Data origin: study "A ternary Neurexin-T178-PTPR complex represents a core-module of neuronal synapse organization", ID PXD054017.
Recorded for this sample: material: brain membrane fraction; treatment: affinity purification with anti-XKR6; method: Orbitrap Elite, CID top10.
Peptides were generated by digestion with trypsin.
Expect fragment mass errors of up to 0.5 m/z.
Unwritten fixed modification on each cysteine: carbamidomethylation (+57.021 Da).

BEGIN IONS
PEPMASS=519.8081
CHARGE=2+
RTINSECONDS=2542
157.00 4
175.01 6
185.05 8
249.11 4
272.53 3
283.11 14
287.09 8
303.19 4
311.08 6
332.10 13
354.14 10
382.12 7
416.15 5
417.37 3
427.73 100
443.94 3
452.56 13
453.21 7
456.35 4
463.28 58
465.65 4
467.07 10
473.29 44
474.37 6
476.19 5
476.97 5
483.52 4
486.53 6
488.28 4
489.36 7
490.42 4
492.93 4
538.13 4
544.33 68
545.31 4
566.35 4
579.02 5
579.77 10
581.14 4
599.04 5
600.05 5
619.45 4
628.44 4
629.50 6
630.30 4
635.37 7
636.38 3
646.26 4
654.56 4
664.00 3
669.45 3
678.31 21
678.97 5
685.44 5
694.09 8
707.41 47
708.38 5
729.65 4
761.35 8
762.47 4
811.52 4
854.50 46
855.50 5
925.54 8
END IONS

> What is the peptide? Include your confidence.
- IAFYAGLKR (0.99)

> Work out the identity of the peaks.
175.01 y1
303.19 y2
473.29 y4
544.33 y5
707.41 y6
354.14 y6²⁺
854.50 y7
427.73 y7²⁺
925.54 y8
463.28 y8²⁺
185.05 b2
332.10 b3
566.35 b5
456.35 y4-NH3
474.37 y4+i
545.31 y5+i
855.50 y7+i

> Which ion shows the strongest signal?
At m/z 427.73: y7²⁺, corresponding to the last 7 residues (FYAGLKR), charge 2+.

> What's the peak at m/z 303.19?
The peak at m/z 303.19 belongs to y2, i.e. the last 2 residues (KR), charge 1+.

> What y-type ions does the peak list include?
y1, y2, y4, y5, y6, y7 and y8.